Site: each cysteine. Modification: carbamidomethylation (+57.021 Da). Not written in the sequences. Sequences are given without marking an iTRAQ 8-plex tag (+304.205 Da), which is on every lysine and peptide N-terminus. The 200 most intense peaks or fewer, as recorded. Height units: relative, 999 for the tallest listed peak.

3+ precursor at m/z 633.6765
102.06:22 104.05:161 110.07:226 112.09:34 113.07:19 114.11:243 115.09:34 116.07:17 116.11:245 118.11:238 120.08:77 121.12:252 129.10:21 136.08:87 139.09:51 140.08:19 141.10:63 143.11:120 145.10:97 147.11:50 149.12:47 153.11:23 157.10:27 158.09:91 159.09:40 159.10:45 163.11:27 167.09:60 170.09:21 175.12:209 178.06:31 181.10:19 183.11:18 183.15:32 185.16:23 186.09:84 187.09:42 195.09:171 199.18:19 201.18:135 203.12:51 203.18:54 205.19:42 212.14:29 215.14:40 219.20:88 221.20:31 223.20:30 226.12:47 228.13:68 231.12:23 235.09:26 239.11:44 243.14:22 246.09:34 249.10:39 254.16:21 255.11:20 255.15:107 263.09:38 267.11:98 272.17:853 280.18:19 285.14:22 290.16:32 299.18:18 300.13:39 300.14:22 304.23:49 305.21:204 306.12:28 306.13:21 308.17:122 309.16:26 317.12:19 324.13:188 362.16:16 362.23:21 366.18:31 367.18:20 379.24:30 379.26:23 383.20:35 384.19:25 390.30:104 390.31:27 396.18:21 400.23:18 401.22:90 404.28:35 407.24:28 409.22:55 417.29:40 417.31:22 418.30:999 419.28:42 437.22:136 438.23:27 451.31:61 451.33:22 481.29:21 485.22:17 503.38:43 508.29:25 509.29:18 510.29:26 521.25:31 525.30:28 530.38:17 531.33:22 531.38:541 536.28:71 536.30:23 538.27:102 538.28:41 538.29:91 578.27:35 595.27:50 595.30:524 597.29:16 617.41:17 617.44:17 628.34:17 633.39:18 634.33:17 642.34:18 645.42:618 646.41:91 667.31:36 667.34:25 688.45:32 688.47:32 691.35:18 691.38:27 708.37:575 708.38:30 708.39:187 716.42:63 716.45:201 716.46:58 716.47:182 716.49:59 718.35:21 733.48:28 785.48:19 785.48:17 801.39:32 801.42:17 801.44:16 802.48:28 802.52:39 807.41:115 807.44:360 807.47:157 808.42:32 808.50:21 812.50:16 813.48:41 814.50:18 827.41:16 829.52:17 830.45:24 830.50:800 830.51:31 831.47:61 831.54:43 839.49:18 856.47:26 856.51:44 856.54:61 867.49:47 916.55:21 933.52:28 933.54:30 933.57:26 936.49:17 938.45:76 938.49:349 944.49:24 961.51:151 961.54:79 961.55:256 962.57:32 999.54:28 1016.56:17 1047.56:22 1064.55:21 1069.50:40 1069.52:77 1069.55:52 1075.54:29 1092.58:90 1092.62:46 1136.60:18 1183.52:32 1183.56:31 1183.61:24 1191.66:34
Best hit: LINANMMVLGHEPR 0.99
PTMs: only the fixed ones; Formula: C75[13C]7H139N24[15N]O22S2; Matched intensity: 60%; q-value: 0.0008; Measured neutral mass: 1898.008 Da
Labelled peaks: {"102.06": "immonium E", "104.05": "immonium M", "110.07": "immonium H", "114.11": "reporter", "116.11": "reporter", "118.11": "reporter", "121.12": "reporter", "158.09": "y1-NH3", "167.09": "GH-CO internal", "175.12": "y1", "195.09": "GH internal", "203.12": "MV-CO internal", "228.13": "IN internal", "231.12": "MV internal", "235.09": "MM-CO internal", "254.16": "y2-H2O", "255.15": "y2-NH3", "263.09": "MM internal", "272.17": "y2", "300.13": "NAN internal", "305.21": "tag ion", "306.12": "GHE-H2O internal", "308.17": "LGH internal", "317.12": "ANM internal", "324.13": "GHE internal", "362.16": "MMV internal", "383.20": "y3-H2O", "384.19": "y3-NH3", "390.30": "a1", "401.22": "y3", "407.24": "VLGH internal", "418.30": "b1", "503.38": "a2", "521.25": "y4-NH3", "531.38": "b2", "538.28": "y4", "578.27": "y5-NH3", "595.30": "y5", "617.44": "a3", "645.42": "b3", "691.35": "y6-NH3", "708.37": "y6", "716.46": "b4", "807.44": "y7", "812.50": "b5-H2O", "813.48": "b5-NH3", "830.50": "b5", "933.54": "a6", "938.49": "y8", "961.54": "b6", "1069.52": "y9", "1075.54": "b7-NH3", "1092.58": "b7", "1183.56": "y10", "1191.66": "b8"}

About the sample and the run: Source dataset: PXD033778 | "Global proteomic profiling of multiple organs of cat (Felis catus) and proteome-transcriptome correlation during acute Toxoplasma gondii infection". Sample: Felis catus. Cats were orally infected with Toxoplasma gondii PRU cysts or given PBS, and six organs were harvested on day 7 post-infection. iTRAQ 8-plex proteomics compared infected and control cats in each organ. Recorded for this sample: time: 7 days post-infection. The protease used was trypsin. Instrument | TripleTOF 5600.